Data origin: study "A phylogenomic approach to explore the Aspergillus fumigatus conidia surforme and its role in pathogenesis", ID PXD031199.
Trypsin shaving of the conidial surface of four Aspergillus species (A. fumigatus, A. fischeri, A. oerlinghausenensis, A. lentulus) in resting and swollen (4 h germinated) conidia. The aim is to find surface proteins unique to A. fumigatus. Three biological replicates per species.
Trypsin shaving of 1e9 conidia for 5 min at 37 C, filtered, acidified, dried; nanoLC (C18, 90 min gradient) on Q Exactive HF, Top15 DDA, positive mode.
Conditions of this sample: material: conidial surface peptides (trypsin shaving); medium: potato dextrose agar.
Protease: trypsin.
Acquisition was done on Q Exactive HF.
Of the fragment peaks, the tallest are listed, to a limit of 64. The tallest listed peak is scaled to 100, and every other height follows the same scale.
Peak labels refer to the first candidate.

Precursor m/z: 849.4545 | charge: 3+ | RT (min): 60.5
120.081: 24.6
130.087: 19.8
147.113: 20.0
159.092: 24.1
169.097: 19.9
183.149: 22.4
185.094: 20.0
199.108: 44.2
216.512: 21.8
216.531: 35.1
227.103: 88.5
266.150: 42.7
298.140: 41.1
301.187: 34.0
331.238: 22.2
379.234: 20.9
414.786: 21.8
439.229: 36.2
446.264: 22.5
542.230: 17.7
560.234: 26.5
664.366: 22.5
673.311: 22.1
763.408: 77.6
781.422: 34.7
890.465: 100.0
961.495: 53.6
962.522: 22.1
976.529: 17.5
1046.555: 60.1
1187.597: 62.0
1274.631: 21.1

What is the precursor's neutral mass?
The value is 2545.342 Da, the product of (m/z − 1.00728) and 3.

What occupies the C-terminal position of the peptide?
K = lysine.

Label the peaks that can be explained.
147.113 = y1 +K | 331.238 = y3 +AL | 446.264 = y4 +D | 664.366 = y6 +FA | 890.465 = y8 +PE | 961.495 = y9 +A | 1187.597 = y11 +PE | 1274.631 = y12 +S | 962.522 = y19(2+) | 439.229 = b4 | 781.422 = b8 | 1046.555 = b11 +PPA | 130.087 = y1-NH3 | 763.408 = b8-H2O | 183.149 = a2 | 169.097 = int(PA) | 185.094 = int(SP) | 199.108 = int(PE-CO) | 227.103 = int(PE) | 266.150 = int(PPA) | 298.140 = int(PEA) | 379.234 = int(PPAI) | 560.234 = int(PEFAD) | 120.081 = imm. F

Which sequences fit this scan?
LPNNLAASPPAILSPEAPEFADALK (99%)